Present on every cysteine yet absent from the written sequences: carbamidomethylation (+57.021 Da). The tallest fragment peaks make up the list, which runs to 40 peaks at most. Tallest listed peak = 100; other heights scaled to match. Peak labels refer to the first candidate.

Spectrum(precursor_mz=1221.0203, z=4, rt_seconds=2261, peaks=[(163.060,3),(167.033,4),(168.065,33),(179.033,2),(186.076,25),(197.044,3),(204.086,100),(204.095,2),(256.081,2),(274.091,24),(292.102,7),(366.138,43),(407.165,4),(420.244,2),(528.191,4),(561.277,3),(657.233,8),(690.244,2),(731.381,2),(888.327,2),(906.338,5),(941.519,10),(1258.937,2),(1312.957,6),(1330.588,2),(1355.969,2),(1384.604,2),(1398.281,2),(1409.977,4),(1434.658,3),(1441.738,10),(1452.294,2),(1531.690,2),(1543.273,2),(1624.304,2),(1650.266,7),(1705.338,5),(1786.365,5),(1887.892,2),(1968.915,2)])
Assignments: no assignments
Top hit: none found
Measured neutral mass: 4880.052 Da

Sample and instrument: Proteolysis was carried out with trypsin. Ion dissociation was performed by HCD.